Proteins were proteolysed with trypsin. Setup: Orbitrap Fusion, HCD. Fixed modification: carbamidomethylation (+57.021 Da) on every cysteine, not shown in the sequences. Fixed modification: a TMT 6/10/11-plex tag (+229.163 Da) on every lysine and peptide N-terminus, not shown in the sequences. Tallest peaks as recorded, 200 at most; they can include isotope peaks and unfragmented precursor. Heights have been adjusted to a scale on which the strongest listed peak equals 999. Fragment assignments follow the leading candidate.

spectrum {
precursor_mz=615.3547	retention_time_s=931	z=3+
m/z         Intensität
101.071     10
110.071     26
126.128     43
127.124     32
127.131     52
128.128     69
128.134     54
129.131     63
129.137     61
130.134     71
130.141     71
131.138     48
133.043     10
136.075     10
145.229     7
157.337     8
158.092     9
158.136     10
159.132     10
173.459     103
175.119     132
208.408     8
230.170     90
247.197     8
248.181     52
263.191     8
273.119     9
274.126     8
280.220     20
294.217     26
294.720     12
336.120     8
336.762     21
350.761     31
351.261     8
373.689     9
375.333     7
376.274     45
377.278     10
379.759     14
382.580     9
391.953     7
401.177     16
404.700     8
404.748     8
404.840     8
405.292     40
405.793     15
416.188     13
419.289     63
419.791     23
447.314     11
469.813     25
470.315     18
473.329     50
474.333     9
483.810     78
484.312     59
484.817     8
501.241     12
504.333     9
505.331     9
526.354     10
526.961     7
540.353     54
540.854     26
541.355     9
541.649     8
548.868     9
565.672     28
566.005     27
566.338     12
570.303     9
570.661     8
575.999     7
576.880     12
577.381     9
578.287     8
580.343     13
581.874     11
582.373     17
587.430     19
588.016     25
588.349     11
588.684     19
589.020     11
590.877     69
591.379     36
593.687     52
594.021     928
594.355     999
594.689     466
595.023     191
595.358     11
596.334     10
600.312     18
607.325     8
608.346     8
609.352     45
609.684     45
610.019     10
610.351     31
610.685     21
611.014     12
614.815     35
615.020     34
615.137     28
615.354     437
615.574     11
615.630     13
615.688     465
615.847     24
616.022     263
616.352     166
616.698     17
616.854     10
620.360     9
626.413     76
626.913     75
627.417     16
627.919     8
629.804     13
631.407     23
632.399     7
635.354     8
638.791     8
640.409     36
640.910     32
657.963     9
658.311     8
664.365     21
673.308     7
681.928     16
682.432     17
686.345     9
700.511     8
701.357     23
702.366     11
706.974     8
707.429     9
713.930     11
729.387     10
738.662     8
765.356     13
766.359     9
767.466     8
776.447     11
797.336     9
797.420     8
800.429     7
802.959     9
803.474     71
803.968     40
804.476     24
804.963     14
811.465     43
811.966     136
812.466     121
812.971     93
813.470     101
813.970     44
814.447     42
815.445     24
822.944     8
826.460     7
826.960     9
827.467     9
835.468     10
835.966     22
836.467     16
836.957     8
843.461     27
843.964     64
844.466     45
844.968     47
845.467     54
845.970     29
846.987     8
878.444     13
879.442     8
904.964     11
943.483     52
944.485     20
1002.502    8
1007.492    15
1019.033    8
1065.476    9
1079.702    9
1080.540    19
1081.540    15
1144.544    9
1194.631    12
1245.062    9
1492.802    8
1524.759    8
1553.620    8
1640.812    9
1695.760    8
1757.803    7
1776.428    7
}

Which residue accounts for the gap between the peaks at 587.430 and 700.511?
Delta = 113.081; match: leucine or isoleucine (L/I) (residue mass 113.084).

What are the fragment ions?
| m/z | ion |
|---|---|
| 175.119 | y1 |
| 765.356 | y6 |
| 878.444 | y7 |
| 1007.492 | y8 |
| 1144.544 | y9 |
| 587.430 | b1 |
| 294.217 | b1++ |
| 700.511 | b2 |
| 350.761 | b2++ |
| 419.289 | b3++ |
| 483.810 | b4++ |
| 1079.702 | b5 |
| 540.353 | b5++ |
| 590.877 | b6++ |
| 640.409 | b7++ |
| 713.930 | b8++ |
| 835.468 | b10++ |
| 158.092 | y1-NH3 |
| 273.119 | y2-NH3 |
| 401.177 | y3-NH3 |
| 501.241 | y4-CH4SO |
| 600.312 | y5-CH4SO |
| 701.357 | y6-CH4SO |
| 814.447 | y7-CH4SO |
| 943.483 | y8-CH4SO |
| 1080.540 | y9-CH4SO |
| 581.874 | b6-H2O++ |
| 631.407 | b7-H2O++ |
| 826.460 | b10-H2O++ |
| 826.960 | b10-NH3++ |
| 594.021 | parent-CH4SO+++ |
| 609.352 | parent-H2O+++ |
| 615.354 | parent+++ |
| 101.071 | Imm-Q |
| 110.071 | Imm-H |
| 230.170 | whole tag |
| 126.128 | tag reporter |
| 127.124 | tag reporter |
| 127.131 | tag reporter |
| 128.128 | tag reporter |
| 128.134 | tag reporter |
| 129.131 | tag reporter |
| 129.137 | tag reporter |
| 130.134 | tag reporter |
| 130.141 | tag reporter |
| 131.138 | tag reporter |
| 294.720 | b1++ isotope |
| 351.261 | b2++ isotope |
| 419.791 | b3++ isotope |
| 484.312 | b4++ isotope |
| 484.817 | b4++ 2nd isotope |
| 540.854 | b5++ isotope |
| 541.355 | b5++ 2nd isotope |
| 591.379 | b6++ isotope |
| 594.355 | parent-CH4SO+++ isotope |
| 594.689 | parent-CH4SO+++ 2nd isotope |
| 595.023 | parent-CH4SO+++ 3rd isotope |
| 609.684 | parent-H2O+++ isotope |
| 610.019 | parent-H2O+++ 2nd isotope |
| 615.688 | parent+++ isotope |
| 616.022 | parent+++ 2nd isotope |
| 616.352 | parent+++ 3rd isotope |
| 640.910 | b7++ isotope |
| 702.366 | y6-CH4SO isotope |
| 766.359 | y6 isotope |
| 815.445 | y7-CH4SO isotope |
| 827.467 | b10-NH3++ isotope |
| 879.442 | y7 isotope |
| 944.485 | y8-CH4SO isotope |
| 1081.540 | y9-CH4SO isotope |

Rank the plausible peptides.
KLHELTVM[Oxidation]QDR
Est. probability: 0.99
Not ruled out: n/a

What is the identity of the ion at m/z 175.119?
The identity of the m/z 175.119 peak is y1: the last residue (R), charge 1+.

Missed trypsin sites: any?
1: after K1.

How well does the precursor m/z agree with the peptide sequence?
With a calculated m/z of 615.3537, the error comes to +1.7 ppm.

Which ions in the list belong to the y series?
y1, y6, y7, y8 and y9.